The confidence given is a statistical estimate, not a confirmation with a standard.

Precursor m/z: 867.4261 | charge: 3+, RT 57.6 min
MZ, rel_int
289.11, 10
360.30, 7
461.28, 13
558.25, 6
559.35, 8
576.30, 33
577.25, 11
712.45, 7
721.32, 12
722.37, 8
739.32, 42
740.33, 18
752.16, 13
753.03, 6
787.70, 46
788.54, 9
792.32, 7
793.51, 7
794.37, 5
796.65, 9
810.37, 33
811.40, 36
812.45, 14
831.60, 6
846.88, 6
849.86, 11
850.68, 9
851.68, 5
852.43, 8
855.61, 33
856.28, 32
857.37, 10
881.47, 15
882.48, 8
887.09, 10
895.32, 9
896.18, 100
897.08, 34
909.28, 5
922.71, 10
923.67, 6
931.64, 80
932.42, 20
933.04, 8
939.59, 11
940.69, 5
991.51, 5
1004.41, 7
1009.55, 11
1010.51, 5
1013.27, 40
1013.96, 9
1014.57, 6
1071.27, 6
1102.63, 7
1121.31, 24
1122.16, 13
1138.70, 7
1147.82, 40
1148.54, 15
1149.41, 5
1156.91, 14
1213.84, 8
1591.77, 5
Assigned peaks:
896.18 → b17 2+
931.64 → b18 2+
787.70 → b15-H2O 2+
739.32 → y6
1147.82 → b22-H2O 2+
1013.27 → b19 2+
811.40 → b8
810.37 → y7
576.30 → y5
1121.31 → b21 2+
740.33 → y6 isotope
881.47 → y8
812.45 → b8 isotope
1156.91 → b22 2+
461.28 → y4
752.16 → b14-H2O 2+
721.32 → y6-H2O
939.59 → b9
577.25 → y5 isotope
1009.55 → y9
289.11 → y2
922.71 → b18-H2O 2+
887.09 → b17-H2O 2+ or y16-NH3 2+
895.32 → y16 2+
796.65 → b15 2+
882.48 → y8 isotope
559.35 → y5-NH3
1213.84 → b23 2+
360.30 → y3
793.51 → b8-H2O
1102.63 → b10
712.45 → b7
792.32 → y7-H2O
831.60 → y15 2+
558.25 → y5-H2O
940.69 → b9 isotope
1591.77 → b15
1010.51 → y9 isotope
991.51 → y9-H2O
Proposed peptide: ITAGQQLVQYDTTTAQAAYDTANR 0.99
PTMs: none; Formula: C110H174N32O41; Calculated monoisotopic mass: 2599.2514 Da; Bonds covered: 13 of 23; Observed mass: 2599.256 Da

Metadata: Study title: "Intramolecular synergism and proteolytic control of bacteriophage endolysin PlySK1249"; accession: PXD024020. Species listed for the study: Streptococcus agalactiae FSL S3-026 and Streptococcus dysgalactiae subsp. equisimilis SK1249. Digestion enzyme: trypsin. Expect fragment mass errors of up to 0.5 m/z.